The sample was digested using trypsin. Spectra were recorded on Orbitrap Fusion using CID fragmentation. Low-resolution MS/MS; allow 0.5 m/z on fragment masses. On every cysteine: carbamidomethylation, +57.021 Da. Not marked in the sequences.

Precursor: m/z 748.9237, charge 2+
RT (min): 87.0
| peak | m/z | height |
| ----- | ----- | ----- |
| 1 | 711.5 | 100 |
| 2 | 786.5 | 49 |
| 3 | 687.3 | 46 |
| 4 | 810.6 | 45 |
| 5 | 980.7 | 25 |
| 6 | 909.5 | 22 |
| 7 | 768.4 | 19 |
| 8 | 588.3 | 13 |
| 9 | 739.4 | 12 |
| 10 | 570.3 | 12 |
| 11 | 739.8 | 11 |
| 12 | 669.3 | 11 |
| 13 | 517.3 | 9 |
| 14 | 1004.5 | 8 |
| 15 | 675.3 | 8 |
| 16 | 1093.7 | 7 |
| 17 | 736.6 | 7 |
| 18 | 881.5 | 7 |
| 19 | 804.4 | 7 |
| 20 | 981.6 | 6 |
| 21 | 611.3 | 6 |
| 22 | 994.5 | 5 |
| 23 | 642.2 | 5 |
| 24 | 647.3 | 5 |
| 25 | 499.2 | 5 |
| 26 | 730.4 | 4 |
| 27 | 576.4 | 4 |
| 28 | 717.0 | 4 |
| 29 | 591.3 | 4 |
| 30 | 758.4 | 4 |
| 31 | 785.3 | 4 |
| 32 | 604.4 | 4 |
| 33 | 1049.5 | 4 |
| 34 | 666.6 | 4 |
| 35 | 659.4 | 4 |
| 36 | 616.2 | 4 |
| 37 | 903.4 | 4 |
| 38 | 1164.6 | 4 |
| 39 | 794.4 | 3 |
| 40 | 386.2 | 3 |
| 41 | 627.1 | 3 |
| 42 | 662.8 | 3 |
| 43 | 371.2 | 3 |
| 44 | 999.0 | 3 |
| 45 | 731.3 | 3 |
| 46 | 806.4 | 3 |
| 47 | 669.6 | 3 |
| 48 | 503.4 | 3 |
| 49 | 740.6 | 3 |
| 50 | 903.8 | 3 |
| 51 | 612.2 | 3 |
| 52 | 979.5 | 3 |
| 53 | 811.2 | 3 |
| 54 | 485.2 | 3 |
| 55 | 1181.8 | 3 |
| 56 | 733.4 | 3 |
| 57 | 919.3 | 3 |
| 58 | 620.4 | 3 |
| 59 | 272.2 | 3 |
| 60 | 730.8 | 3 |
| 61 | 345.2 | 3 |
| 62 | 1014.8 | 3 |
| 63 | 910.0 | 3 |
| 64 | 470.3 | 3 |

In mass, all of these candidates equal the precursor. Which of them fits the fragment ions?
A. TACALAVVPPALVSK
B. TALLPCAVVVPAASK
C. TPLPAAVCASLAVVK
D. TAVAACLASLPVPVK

The peptide is TACALAVVPPALVSK (A). For the b and y ions, the match counts are 11 for A, 2 for B, 5 for C and 6 for D.

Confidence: secure
Marked peaks:
711.5: y7
810.6: y8 +V
909.5: y9 +V
980.7: y10 +A
1093.7: y11 +L
588.3: b6
687.3: b7 +V
786.5: b8 +V
386.2: b4-18
499.2: b5-18
570.3: b6-18
669.3: b7-18
768.4: b8-18
517.3: b5 or y5
739.8: p-18^2+
981.6: y10 isotope